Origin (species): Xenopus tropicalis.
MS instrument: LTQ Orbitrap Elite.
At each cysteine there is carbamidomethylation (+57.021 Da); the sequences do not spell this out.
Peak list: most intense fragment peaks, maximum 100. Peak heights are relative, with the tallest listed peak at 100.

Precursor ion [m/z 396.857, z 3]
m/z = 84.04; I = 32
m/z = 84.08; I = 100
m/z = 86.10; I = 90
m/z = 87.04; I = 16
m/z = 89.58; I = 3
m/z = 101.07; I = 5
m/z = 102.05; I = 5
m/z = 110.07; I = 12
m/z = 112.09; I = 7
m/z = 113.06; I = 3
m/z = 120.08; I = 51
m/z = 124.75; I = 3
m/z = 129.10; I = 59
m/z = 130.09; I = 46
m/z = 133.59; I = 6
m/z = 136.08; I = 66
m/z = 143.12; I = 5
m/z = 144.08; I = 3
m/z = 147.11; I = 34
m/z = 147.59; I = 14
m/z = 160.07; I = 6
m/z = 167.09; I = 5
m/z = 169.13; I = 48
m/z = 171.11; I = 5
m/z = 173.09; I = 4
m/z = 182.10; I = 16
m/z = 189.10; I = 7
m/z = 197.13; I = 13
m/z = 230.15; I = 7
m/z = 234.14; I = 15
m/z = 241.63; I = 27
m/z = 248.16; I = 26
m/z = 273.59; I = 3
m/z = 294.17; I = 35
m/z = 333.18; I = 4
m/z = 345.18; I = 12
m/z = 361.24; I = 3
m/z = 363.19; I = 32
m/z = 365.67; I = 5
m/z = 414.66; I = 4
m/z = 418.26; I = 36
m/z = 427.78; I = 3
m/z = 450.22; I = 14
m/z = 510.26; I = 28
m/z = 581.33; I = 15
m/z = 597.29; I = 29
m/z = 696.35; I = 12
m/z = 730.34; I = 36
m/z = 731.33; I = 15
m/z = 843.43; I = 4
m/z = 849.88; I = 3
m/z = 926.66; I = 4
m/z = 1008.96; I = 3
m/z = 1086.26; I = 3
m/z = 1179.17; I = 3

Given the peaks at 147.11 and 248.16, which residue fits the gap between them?
A difference of 101.05 is observed; it matches threonine (T), residue mass 101.05.

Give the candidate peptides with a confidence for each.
{"RHS[Phospho]FYGLTK": 0.99}

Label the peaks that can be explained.
| m/z | ion |
|---|---|
| 84.08 | imm(K-NH3) |
| 86.10 | imm(L/I) |
| 110.07 | imm(H) |
| 112.09 | imm(R-NH3) |
| 120.08 | imm(F) |
| 129.10 | y1-H2O+ |
| 130.09 | y1-NH3+ |
| 136.08 | imm(Y) |
| 143.12 | internal-GL-CO |
| 147.11 | y1+ |
| 147.59 | b2++ |
| 171.11 | internal-GL |
| 182.10 | b3-H3PO4++ |
| 230.15 | y2-H2O+ |
| 248.16 | y2+ |
| 294.17 | b2+ |
| 361.24 | y3+ |
| 363.19 | b3-H3PO4+ |
| 365.67 | b6-H3PO4++ |
| 414.66 | b6++ |
| 418.26 | y4+ |
| 510.26 | b4-H3PO4+ |
| 581.33 | y5+ |
| 730.34 | b6-H3PO4+ |